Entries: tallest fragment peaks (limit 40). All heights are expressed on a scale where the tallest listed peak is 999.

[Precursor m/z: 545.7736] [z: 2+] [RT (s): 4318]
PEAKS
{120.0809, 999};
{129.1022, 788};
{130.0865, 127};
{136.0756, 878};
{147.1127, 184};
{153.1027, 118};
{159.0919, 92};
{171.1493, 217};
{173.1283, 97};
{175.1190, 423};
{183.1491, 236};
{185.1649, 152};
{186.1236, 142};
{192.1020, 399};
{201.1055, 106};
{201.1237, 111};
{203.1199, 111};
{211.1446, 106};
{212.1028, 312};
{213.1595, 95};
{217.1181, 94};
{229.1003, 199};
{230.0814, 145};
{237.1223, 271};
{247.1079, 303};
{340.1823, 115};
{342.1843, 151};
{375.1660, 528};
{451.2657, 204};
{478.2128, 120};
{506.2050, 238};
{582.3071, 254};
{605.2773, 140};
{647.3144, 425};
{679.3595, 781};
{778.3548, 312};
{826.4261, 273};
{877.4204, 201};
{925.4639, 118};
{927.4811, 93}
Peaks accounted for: 175.1190 -> y1 +R, 451.2657 -> y3 +LY, 582.3071 -> y4 +M, 679.3595 -> y5 +P, 340.1823 -> y5^2, 826.4261 -> y6 +F, 927.4811 -> y7 +T, 247.1079 -> b2-H2O, 237.1223 -> a2, 201.1055 -> int(PM-CO), 229.1003 -> int(PM), 342.1843 -> int(PML), 120.0809 -> imm. F, 136.0756 -> imm. Y
Plausible peptides:
  YTFPMLYR [confident, 99%]
PTMs: none
Molecular formula: C53H75N11O12S
Monoisotopic mass: 1089.5317 Da
Matched intensity: 47%
Cleavages seen: 6 of 7
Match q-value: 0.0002
Protein match: Uncharacterized protein (TDE_1484, Q73MM4)
Position in protein: 160-167
Taxon: Treponema denticola
Precursor neutral mass: 1089.533 Da
Residues whose order the peaks leave open: L6-Y7

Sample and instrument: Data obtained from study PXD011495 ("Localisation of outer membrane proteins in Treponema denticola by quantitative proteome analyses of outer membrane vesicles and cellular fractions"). The origin of the sample is Treponema denticola ATCC 35405. The sample: strain: ATCC 35405. Digestion: trypsin. The instrument in this experiment was Q Exactive.